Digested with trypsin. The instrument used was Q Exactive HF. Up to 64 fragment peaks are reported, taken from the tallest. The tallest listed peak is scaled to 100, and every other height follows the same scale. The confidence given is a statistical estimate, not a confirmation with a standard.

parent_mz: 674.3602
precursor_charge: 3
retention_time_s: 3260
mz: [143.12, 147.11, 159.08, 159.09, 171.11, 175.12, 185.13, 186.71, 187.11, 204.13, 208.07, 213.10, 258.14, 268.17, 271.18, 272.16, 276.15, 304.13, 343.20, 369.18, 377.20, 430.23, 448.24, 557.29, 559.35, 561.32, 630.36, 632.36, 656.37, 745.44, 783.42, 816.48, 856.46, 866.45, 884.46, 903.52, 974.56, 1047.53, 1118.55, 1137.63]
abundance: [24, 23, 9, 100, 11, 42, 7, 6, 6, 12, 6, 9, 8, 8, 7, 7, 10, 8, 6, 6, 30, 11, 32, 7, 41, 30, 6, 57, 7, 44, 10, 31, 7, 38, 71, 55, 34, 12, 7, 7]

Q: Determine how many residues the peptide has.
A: Residues: 20.

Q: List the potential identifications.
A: {"VAIRDGNGTYASALAIATEK": 0.99}

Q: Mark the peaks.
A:
  147.11 y1+
  276.15 y2+
  377.20 y3+
  448.24 y4+
  561.32 y5+
  632.36 y6+
  745.44 y7+
  816.48 y8+
  903.52 y9+
  974.56 y10+
  1137.63 y11+
  171.11 b2+
  783.42 b8+
  884.46 b9+
  1047.53 b10+
  1118.55 b11+
  258.14 y2-H2O+
  430.23 y4-H2O+
  272.16 y5-H2O++
  866.45 b9-H2O+
  143.12 a2+
  856.46 a9+
  159.08 internal-GT
  185.13 internal-AI
  343.20 internal-ASAL

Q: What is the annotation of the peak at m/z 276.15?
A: The peak at m/z 276.15 is the ion y2+, which here means the last 2 residues (EK), charge 1+.